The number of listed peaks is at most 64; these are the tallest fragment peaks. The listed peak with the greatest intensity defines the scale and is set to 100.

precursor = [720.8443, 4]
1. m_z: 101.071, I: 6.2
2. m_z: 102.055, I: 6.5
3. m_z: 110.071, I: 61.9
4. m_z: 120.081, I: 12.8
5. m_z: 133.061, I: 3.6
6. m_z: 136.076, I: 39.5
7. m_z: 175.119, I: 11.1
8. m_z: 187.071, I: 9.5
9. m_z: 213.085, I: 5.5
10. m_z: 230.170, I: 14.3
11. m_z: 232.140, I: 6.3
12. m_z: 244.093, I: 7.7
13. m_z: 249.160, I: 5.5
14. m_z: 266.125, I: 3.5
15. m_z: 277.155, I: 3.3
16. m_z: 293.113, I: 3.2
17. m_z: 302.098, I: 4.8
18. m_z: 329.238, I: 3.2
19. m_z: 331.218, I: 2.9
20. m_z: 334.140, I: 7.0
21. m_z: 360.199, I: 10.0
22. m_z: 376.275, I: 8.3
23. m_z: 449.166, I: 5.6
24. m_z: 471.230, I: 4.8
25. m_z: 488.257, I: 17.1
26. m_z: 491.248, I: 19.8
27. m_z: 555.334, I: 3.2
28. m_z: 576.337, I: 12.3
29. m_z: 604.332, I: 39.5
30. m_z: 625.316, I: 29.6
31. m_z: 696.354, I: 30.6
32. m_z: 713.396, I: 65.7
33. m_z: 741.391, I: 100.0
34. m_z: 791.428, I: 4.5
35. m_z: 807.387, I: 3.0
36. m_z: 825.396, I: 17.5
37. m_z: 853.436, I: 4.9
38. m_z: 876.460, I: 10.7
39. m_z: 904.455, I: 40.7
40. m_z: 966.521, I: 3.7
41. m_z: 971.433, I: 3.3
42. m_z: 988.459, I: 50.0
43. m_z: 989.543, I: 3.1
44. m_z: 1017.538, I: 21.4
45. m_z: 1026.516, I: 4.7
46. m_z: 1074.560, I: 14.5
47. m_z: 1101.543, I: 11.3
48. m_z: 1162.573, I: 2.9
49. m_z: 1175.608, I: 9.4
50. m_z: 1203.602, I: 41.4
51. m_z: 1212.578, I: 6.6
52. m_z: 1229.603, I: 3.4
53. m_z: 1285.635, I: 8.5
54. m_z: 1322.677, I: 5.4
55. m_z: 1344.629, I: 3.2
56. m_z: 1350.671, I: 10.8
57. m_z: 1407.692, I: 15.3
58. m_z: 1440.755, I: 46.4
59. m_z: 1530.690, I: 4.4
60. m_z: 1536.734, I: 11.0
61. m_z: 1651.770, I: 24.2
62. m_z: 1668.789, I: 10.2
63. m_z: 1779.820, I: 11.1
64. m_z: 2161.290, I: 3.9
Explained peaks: [(101.071, "Imm-Q"), (102.055, "Imm-E"), (110.071, "Imm-H"), (120.081, "Imm-F"), (136.076, "Imm-Y"), (175.119, "y1"), (187.071, "internal GE"), (230.170, "intact tag"), (232.140, "y2"), (244.093, "internal DQ"), (249.160, "internal YL-CO"), (266.125, "internal HQ"), (277.155, "internal YL"), (293.113, "internal YE"), (302.098, "internal GED"), (331.218, "b1"), (334.140, "internal GEF"), (360.199, "y3"), (449.166, "internal FGED"), (471.230, "y4-NH3"), (488.257, "y4"), (491.248, "b2"), (576.337, "a3"), (604.332, "b3"), (625.316, "y5"), (696.354, "y6"), (713.396, "a4"), (741.391, "b4"), (807.387, "y7-H2O"), (825.396, "y7"), (876.460, "a5"), (904.455, "b5"), (971.433, "y8-NH3"), (988.459, "y8"), (989.543, "a6"), (1017.538, "b6"), (1074.560, "b7"), (1101.543, "y9"), (1175.608, "a8"), (1203.602, "b8"), (1212.578, "y10-NH3"), (1229.603, "y10"), (1322.677, "a9"), (1344.629, "y11"), (1350.671, "b9"), (1407.692, "b10"), (1530.690, "y13"), (1536.734, "b11"), (1651.770, "b12"), (1779.820, "b13")]
Putative IDs: {"[TMT6plex]-TC[Carbamidomethyl]LHYLGEFGEDQIYEAHQQGR": 0.99}
Modified residues: a TMT 6/10/11-plex tag on the N-terminus and carbamidomethylation on C2
Formula: C123[13C]4H187N34[15N]O40S
Theoretical neutral mass: 2879.3500 Da
Bonds covered: 21 of 21
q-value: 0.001
Protein match: Marginal zone B- and B1-cell-specific protein (MZB1, Q8WU39)
Position in protein: 142-163
Taxon: Homo sapiens
Observed mass: 2879.348 Da
Stretches of unproven order: none

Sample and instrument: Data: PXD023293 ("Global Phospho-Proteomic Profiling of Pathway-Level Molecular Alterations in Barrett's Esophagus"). Taxon: Homo sapiens. Conditions of this sample: material: esophageal biopsy; multiplexed: Barrett's esophagus, paired adjacent normal and non-Barrett's control biopsies. Proteins were cut into peptides with trypsin. Measured on Q Exactive HF-X. The software merged each recognised isotope cluster into one peak at charge 1.